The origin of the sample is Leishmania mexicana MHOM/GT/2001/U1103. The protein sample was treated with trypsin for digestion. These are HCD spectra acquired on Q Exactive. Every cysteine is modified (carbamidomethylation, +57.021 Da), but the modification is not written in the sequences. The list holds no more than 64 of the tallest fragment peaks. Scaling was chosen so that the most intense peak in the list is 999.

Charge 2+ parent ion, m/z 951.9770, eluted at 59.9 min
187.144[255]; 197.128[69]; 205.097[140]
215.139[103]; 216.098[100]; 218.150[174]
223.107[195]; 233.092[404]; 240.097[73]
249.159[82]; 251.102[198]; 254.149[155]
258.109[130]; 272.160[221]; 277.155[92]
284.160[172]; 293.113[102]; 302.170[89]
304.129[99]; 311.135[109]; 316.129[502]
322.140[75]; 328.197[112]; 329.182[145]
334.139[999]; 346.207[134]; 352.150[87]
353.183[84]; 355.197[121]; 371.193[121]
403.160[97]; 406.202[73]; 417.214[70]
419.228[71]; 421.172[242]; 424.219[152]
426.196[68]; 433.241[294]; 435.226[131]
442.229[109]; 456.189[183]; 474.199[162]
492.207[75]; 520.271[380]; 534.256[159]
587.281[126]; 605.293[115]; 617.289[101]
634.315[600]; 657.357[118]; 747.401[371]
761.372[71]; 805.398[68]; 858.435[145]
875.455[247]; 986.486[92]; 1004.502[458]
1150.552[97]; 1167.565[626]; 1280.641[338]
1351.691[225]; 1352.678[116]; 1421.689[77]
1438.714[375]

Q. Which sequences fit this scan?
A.
* YSTISALYEQLNSSQAK: 99%

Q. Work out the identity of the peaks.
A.
218.150  y2
346.207  y3
433.241  y4
520.271  y5
634.315  y6
747.401  y7
875.455  y8
1004.502  y9
1167.565  y10
1280.641  y11
1351.691  y12
1438.714  y13
251.102  b2
352.150  b3
328.197  y3-H2O
329.182  y3-NH3
617.289  y6-NH3
858.435  y8-NH3
986.486  y9-H2O
1421.689  y13-NH3
233.092  b2-H2O
334.139  b3-H2O
534.256  b5-H2O
605.293  b6-H2O
223.107  a2
187.144  internal TI-CO
197.128  internal TI-H2O
215.139  internal TI
216.098  internal SQ
240.097  internal EQ-H2O
249.159  internal LY-CO
254.149  internal ISA-H2O
258.109  internal EQ
272.160  internal ISA
277.155  internal LY
284.160  internal STI-H2O
293.113  internal YE
302.170  internal STI
353.183  internal EQL-H2O
371.193  internal EQL
403.160  internal YEQ-H2O
421.172  internal YEQ
435.226  internal SALY

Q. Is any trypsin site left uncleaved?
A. No missed sites.